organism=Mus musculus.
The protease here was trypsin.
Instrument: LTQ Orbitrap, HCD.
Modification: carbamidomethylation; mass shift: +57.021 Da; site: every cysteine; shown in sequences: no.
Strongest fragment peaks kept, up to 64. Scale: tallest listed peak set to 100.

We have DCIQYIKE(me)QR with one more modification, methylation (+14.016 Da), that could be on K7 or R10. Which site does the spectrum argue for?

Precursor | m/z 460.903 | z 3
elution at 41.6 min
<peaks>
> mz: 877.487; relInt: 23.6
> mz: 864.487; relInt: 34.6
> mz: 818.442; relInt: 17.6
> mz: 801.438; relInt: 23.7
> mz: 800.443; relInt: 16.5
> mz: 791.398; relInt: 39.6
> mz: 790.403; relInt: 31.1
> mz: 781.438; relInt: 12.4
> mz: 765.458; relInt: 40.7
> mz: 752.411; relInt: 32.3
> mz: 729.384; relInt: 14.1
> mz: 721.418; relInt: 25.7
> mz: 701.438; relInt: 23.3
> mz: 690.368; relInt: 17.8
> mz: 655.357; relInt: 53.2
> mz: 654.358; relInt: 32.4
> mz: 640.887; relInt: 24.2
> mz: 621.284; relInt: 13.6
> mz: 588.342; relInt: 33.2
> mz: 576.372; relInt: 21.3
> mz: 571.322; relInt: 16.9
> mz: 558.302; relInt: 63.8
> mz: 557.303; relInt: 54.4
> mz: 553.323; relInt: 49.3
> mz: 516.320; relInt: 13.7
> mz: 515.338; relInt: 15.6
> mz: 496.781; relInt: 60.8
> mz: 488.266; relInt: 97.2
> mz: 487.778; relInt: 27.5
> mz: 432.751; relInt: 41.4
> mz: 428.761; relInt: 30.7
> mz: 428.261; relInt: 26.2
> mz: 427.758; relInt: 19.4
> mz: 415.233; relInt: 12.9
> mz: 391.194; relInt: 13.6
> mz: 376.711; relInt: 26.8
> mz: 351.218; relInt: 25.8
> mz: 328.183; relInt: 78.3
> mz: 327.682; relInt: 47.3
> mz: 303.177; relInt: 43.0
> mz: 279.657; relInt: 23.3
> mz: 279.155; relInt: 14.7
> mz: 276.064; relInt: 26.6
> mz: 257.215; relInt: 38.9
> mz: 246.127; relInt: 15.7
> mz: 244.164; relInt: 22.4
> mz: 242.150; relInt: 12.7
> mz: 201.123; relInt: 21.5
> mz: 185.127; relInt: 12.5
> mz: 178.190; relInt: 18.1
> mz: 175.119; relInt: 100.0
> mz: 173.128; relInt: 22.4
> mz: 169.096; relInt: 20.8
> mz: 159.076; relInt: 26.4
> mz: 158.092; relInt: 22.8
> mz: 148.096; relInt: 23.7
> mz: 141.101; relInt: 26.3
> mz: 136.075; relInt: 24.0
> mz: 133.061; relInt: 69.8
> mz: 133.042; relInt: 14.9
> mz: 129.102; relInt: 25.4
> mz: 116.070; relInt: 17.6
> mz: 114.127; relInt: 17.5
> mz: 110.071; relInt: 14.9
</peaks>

Evidence: y1 at 175.119 and y2 at 303.177. Fits K7. Does not fit R10. The answer is K7, corresponding to DCIQYIK(me)E(me)QR.

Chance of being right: 0.90
Fragment ions: 175.12 is y1; 488.27 is y7-NH3^2; 496.78 is y7^2; 553.32 is y8^2; 303.18 is y2; 432.75 is y6^2; 864.49 is y6; 588.34 is y4; 487.78 is y7-H2O^2; 276.06 is b2; 351.22 is y5^2; 136.08 is Y immonium; 701.44 is y5; 158.09 is y1-NH3; 571.32 is y4-NH3; 133.04 is C(cam) immonium